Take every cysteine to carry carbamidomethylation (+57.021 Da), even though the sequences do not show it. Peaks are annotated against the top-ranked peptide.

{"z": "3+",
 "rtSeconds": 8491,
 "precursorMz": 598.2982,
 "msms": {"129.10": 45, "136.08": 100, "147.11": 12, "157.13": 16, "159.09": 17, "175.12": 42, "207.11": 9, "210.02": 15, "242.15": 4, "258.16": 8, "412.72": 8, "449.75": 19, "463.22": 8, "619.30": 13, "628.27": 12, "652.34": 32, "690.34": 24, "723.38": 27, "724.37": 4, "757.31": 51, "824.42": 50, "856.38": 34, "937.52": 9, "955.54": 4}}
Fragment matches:
y(1)	175.12
y(5)	652.34
y(6)	723.38
y(7)	824.42
y(7)^2	412.72
y(8)	937.52
b(5)	628.27
b(6)	757.31
b(7)	856.38
imm(Y)	136.08
Interpretation: HDIDFEVLTAGEYKR
Chance of being right: 99%
Calculated mass: 1791.8792 Da
Bond coverage: 7 of 14
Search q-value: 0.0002
From protein: Inner membrane peptidase (sohB, Q88G04)
Protein's organism: Pseudomonas putida

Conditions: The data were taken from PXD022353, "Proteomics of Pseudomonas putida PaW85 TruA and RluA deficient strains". The sample under study is from Pseudomonas putida KT2440. Conditions of this sample: strain: PaW85 (KT2440 isogenic); material: whole cells; genotype: rluA deletion; medium: M9 glucose + casamino acids; time: mid-log phase. Digested with trypsin. MS/MS acquired on LTQ Orbitrap XL.